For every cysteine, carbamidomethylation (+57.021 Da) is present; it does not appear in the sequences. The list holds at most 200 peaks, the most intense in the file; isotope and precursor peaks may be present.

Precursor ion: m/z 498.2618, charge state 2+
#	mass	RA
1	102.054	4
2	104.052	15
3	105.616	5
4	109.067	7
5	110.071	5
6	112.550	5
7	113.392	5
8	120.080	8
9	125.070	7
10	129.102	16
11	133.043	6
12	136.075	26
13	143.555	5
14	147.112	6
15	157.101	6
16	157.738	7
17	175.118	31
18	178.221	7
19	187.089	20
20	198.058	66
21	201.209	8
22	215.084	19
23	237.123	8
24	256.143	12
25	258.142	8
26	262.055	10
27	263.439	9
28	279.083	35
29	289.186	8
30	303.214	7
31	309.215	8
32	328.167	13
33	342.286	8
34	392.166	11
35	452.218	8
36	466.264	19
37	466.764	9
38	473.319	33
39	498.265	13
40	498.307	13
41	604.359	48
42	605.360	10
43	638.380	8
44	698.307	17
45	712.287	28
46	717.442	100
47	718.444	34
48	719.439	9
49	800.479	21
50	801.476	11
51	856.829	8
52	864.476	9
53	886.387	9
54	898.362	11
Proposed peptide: MM[Oxidation]LMGLKR
ID confidence: good, 95%
Mods: oxidation on M2
Elemental formula: C41H78N12O10S3
Calculated monoisotopic mass: 994.5126 Da
Precursor mass error: -3.6 ppm
Explained intensity: 52%
Backbone bonds with an ion: 6 of 7
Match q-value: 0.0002
Taxon: Flavobacterium johnsoniae
Peaks accounted for:
imm. M	104.05
y1	175.12
b2-CH4SO	215.08
b2	279.08
y2	303.21
b3-CH4SO	328.17
b3	392.17
parent-CH4SO++	466.26
parent-CH4SO++ 13C	466.76
y4	473.32
parent++	498.27
y5	604.36
y5 13C	605.36
y6	717.44
y6 13C	718.44
y7-CH4SO	800.48
y7-CH4SO 13C	801.48
y7	864.48

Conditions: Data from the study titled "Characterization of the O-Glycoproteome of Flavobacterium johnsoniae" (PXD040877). In terms of species, the sample is from Flavobacterium johnsoniae UW101. Conditions of this sample: strain: UW101; extract: SDS-PAGE gel bands, trypsin digest. The digestion used trypsin. Mass spectrometer used: Orbitrap Fusion Lumos.